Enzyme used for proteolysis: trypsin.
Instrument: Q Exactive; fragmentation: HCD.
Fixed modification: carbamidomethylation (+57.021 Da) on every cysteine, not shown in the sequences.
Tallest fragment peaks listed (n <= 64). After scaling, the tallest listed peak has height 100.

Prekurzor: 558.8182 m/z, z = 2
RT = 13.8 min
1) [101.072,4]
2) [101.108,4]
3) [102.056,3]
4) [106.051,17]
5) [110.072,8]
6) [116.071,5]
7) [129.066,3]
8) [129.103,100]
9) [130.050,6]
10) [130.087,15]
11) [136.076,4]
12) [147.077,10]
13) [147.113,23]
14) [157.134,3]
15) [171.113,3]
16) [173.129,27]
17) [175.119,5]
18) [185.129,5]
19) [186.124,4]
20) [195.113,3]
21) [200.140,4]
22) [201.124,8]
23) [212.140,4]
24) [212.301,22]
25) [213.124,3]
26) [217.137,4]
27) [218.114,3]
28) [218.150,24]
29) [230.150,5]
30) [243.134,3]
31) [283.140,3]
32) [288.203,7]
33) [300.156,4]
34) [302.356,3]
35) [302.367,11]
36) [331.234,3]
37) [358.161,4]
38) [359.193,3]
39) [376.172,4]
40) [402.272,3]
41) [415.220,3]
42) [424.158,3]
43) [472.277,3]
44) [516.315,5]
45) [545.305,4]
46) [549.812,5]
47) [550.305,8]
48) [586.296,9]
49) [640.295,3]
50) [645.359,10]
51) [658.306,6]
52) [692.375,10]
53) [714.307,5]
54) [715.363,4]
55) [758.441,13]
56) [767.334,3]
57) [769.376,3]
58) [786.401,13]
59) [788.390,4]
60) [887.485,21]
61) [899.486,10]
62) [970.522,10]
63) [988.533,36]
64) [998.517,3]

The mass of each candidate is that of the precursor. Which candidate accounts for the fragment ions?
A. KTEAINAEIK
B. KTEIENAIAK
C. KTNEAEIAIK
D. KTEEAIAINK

Which one? B, KTEIENAIAK. Number of matched b and y ions: 7 for A, 16 for B, 7 for C and 7 for D.

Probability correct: 99%
Ions assigned:
101.108  a1
102.056  imm(E)
129.103  y1-H2O
130.087  y1-NH3
147.113  y1
157.134  int. AI-CO
185.129  int. AI
200.140  y2-H2O
201.124  y2-NH3
212.140  b2-H2O
213.124  b2-NH3
218.150  y2
230.150  b2
243.134  int. EI
331.234  y3
359.193  b3
402.272  y4
472.277  b4
516.315  y5
549.812  prec-H2O²⁺
550.305  prec-NH3²⁺
645.359  y6
715.363  b6
758.441  y7
769.376  b7-NH3
786.401  b7
887.485  y8
899.486  b8
970.522  b9
988.533  y9